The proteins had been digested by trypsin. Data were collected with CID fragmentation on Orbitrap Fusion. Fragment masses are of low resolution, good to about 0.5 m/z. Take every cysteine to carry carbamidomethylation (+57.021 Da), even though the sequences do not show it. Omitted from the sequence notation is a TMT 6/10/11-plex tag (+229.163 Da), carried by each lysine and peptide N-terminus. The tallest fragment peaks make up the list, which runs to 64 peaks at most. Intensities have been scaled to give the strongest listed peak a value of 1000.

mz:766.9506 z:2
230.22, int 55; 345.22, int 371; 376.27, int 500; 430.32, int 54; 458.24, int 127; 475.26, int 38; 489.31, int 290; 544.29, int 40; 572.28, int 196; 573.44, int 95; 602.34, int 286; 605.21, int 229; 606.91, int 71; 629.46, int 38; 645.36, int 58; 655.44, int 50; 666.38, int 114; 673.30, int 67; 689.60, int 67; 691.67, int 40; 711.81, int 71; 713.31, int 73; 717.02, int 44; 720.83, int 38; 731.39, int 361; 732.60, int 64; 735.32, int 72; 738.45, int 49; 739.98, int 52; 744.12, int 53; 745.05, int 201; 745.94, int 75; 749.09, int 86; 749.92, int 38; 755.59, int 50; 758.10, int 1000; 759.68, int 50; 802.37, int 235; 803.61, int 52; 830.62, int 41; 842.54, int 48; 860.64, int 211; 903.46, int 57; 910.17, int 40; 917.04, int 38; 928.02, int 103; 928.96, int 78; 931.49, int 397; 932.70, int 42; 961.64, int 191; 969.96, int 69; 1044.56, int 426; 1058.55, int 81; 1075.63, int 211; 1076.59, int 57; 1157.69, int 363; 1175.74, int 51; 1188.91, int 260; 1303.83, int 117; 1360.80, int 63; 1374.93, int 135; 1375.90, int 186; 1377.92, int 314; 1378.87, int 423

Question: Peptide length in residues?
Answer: The peptide is 9 residues long.

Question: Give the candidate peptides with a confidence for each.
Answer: DLNTEELIK (firm)

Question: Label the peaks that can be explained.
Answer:
- 345.22: b1+
- 376.27: y1+
- 430.32: a2+
- 458.24: b2+
- 489.31: y2+
- 544.29: a3+
- 572.28: b3+
- 573.44: b3+ iso1
- 602.34: y3+
- 645.36: a4+
- 655.44: b4-H2O+
- 673.30: b4+
- 731.39: y4+
- 758.10: precursor-H2O++
- 802.37: b5+
- 842.54: y5-H2O+
- 860.64: y5+
- 903.46: a6+
- 931.49: b6+
- 961.64: y6+
- 1044.56: b7+
- 1058.55: y7-NH3+
- 1075.63: y7+
- 1076.59: y7+ iso1
- 1157.69: b8+
- 1188.91: y8+

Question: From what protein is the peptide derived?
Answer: 40S ribosomal protein S15-3 (PAPYR_5395, A0ABQ8UHZ8), residues 45 to 53.

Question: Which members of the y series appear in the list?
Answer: y1, y2, y3, y4, y5, y6, y7 and y8.

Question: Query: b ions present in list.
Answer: b1, b2, b3, b4, b5, b6, b7 and b8.